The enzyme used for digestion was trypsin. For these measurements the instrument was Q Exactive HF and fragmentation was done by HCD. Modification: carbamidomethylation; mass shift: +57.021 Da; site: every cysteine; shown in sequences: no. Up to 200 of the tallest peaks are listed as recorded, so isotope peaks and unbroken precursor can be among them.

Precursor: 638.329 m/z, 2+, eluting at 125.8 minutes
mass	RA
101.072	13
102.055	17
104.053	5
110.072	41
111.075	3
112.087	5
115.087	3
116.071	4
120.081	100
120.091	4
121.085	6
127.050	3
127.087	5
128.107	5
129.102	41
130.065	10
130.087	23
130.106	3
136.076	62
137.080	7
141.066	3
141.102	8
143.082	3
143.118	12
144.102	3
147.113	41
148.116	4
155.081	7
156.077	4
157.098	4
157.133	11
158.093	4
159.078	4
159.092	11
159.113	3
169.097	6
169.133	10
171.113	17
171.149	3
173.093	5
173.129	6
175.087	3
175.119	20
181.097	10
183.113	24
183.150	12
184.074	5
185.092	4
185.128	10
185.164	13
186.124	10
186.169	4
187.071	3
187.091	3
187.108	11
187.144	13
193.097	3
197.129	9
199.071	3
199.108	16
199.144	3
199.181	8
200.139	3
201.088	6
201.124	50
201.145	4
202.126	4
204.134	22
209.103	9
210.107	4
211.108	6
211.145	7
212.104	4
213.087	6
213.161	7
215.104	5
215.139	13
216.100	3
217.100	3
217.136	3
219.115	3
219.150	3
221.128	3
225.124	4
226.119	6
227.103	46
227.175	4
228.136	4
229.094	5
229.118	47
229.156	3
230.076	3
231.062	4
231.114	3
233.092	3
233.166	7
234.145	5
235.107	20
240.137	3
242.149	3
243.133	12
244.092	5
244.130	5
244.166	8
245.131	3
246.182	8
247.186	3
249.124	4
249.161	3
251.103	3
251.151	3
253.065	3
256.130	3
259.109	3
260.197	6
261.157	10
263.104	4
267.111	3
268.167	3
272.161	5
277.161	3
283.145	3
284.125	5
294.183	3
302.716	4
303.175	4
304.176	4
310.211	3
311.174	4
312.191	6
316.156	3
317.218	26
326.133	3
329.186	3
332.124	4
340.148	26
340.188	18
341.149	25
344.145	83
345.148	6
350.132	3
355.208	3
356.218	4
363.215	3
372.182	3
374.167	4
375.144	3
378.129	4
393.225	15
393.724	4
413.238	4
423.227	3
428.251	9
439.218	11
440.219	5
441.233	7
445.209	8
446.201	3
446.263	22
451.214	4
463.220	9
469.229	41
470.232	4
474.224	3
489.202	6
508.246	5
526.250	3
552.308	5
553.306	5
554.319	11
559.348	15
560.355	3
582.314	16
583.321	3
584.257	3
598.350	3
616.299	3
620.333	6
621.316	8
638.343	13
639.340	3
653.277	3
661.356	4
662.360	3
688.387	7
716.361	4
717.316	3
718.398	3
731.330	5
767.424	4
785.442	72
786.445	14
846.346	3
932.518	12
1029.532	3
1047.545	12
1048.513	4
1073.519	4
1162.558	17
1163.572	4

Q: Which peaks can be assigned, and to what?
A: Imm-E at 102.055; Imm-F at 120.081; Imm-F M+1 at 121.085; y1-H2O at 129.102; y1-NH3 at 130.087; y1-H2O M+1 at 130.106; int. LG-CO at 143.118; y1 at 147.113; y1 M+1 at 148.116; int. LG at 171.113; y2-H2O at 186.124; y2-NH3 at 187.108; int. PE-CO at 199.108; a2 at 201.124; a2 M+1 at 202.126; y2 at 204.134; b2-H2O at 211.108; int. EI-CO at 215.139; int. FP-CO at 217.136; int. EI-H2O at 225.124; int. PE at 227.103; b2 at 229.118; int. DD at 231.062; int. DF-CO at 235.107; int. EI at 243.133; int. FP at 245.131; int. DF at 263.104; a3 at 316.156; y3 at 317.218; b3-H2O at 326.133; int. PEI at 340.188; b3 at 344.145; b3 M+1 at 345.148; int. IEL at 356.218; int. DDF at 378.129; y7 2+ at 393.225; y7 2+ M+1 at 393.724; int. IELG at 413.238; y4-H2O at 428.251; y4 at 446.263; int. PEIE at 469.229; int. PEIE M+1 at 470.232; int. DFPE at 489.202; y5 at 559.348; y5 M+1 at 560.355; int. PEIEL at 582.314; int. PEIEL M+1 at 583.321; int. PEIELG at 639.340; y6 at 688.387; b6 at 717.316; y7-H2O at 767.424; y7 at 785.442; y7 M+1 at 786.445; y8 at 932.518; y9-H2O at 1029.532; y9 at 1047.545; y10 at 1162.558

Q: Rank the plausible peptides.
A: IDDFPEIELGK (0.99)